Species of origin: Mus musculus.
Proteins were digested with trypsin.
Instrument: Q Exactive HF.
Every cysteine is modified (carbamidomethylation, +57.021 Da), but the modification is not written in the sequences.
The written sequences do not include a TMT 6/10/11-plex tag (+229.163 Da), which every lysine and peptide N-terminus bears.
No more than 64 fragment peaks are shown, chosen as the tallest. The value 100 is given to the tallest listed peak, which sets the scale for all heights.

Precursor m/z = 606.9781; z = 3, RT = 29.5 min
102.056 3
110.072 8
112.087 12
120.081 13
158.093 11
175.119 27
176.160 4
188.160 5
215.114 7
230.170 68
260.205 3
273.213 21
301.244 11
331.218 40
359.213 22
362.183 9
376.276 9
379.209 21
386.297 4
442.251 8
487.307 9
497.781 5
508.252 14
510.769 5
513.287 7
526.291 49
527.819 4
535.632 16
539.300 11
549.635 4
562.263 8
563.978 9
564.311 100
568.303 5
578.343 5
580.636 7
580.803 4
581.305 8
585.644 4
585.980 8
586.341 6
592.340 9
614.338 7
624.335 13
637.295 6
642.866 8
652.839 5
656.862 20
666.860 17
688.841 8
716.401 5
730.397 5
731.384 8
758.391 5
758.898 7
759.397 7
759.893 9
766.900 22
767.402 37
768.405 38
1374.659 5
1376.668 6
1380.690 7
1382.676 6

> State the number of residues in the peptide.
The peptide has 11 residues.

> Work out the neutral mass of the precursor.
Applying (m/z − 1.00728) × 3 yields 1817.912 Da.

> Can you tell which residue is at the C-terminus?
Arginine (R).

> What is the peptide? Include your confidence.
EM[Oxidation]ATM[Oxidation]KEEFGR (confident)

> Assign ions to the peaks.
230.17: tag ion
331.22: a1
175.12: y1
359.21: b1
379.21: y3
508.25: y4
120.08: immonium F
112.09: immonium R-NH3
158.09: y1-NH3
362.18: y3-NH3
585.98: precursor-CH4SO(3+) M+1
442.25: b2-CH4SO
215.11: y2-NH3
513.29: b3-CH4SO
614.34: b4-CH4SO
637.30: y5
497.78: y6(2+)
585.64: precursor-CH4SO(3+)
102.06: immonium E

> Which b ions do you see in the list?
b1.

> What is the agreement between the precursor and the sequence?
m/z (calc) = 606.9759; error = +3.7 ppm.

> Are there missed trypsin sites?
Yes: after K6 (1 in all).